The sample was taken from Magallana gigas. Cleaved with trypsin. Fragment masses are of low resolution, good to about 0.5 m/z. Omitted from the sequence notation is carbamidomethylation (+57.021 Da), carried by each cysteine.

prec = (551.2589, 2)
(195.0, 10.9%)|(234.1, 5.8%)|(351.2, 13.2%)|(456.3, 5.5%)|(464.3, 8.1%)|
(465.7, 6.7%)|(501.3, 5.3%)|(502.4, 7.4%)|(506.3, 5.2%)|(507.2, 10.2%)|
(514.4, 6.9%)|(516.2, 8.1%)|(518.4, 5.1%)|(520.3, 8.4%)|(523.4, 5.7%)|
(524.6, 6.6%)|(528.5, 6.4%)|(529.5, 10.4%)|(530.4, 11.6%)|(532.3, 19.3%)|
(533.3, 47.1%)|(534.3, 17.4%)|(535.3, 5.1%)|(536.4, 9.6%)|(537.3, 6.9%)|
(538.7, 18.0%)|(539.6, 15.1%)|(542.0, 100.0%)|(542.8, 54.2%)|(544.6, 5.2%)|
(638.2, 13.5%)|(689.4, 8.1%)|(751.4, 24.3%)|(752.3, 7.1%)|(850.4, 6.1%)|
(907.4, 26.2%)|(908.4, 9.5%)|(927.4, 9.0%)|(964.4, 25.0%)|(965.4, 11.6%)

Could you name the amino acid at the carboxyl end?
Arginine (R).

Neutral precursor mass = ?
Mass (neutral) 1100.503 Da, computed as (m/z − 1.00728) × 2.

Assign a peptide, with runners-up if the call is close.
HGGVLTCSDR
Est. probability: 99%

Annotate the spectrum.
195.0 -> b2+ | 234.1 -> b3-H2O+ | 351.2 -> b4+ | 464.3 -> b5+ | 542.0 -> parent-H2O++ | 638.2 -> y5+ | 751.4 -> y6+ | 752.3 -> y6+ M+1 | 850.4 -> y7+ | 907.4 -> y8+ | 908.4 -> y8+ M+1 | 927.4 -> b9+ | 964.4 -> y9+ | 965.4 -> y9+ M+1

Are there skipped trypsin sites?
None were missed.

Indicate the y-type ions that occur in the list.
y5, y6, y7, y8 and y9.

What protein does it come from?
alpha-L-fucosidase (A0A8W8LQ33), residues 262 to 271; it is shared, with other genes numbering 2.

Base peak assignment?
You are looking at parent-H2O++ at m/z 542.0, which corresponds to the whole peptide after loss of water.